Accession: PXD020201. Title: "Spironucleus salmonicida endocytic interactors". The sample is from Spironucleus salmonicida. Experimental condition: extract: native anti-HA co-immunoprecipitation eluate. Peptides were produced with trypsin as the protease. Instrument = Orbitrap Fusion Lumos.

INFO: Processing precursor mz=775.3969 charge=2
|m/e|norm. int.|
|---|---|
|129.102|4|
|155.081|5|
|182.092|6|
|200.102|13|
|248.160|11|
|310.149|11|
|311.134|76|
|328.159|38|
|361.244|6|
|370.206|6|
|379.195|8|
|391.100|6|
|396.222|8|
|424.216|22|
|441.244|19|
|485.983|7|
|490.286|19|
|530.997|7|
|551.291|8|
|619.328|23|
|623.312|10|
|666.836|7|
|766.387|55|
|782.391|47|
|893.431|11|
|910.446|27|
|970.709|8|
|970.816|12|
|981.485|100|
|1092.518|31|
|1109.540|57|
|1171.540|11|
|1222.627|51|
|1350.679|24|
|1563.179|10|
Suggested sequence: QAQLQAQYEELTK
Confidence: 99%
Alternatives: -
Elemental formula: C67H108N18O24; Calculated mass: 1548.7784 Da; Error: +0.6 ppm; Intensity explained: 89%; Cleavages seen: 10 of 12; Neutral mass: 1548.779 Da
Fragment ions: y8 = 981.485, b3-NH3 = 311.134, y9 = 1109.540, prec-H2O^2 = 766.387, y10 = 1222.627, y6 = 782.391, b3 = 328.159, y9-NH3 = 1092.518, y7 = 910.446, y11 = 1350.679, y5 = 619.328, b4-NH3 = 424.216, y4 = 490.286, b4 = 441.244, b2 = 200.102, y2 = 248.160, b10-H2O = 1171.540, b3-H2O = 310.149, b6-NH3 = 623.312, b5-H2O = 551.291, y11-H2O^2 = 666.836, internal QLQ = 370.206, b2-H2O = 182.092, y3 = 361.244, y1-H2O = 129.102